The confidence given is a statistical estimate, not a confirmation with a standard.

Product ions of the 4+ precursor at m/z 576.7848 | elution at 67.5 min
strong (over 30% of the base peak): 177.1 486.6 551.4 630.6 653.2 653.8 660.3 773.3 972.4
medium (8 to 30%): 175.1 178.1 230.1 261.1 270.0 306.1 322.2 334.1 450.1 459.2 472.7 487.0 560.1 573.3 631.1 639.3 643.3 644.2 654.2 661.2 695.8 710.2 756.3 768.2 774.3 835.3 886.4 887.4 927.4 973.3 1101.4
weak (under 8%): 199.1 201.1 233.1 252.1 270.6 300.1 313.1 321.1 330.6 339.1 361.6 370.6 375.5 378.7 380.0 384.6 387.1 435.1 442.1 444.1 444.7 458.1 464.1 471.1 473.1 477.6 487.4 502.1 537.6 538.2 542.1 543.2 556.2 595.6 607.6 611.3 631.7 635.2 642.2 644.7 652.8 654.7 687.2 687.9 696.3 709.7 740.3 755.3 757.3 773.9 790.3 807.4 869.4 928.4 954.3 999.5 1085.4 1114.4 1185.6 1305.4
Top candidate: [Carbamidomethyl]-FETDREHFADLLLSNHFR (70%)
Observed mass: 2303.110 Da
Matched peaks:
a1	177.1
y5	660.3
b10^2+	653.2
y6	773.3
b7	972.4
b7^2+	486.6
y2	322.2
y4	573.3
y6-NH3	756.3
y7	886.4
y5 M+1	661.2
a2	306.1
b2	334.1
b6	835.3
y5-NH3	643.3
b7 M+1	973.3
y3	459.2
y1	175.1
b8-H2O	1101.4
b8^2+	560.1
y3^2+	230.1
b11^2+	710.2
y7 M+1	887.4
y4-NH3	556.2
y6-H2O	755.3
y6^2+	387.1
y10	1185.6
y8	999.5
b3	435.1
b7-H2O	954.3

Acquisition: The protein sample was treated with trypsin for digestion. Fragmentation by HCD. The fragment scans are low resolution (about ±0.5 m/z).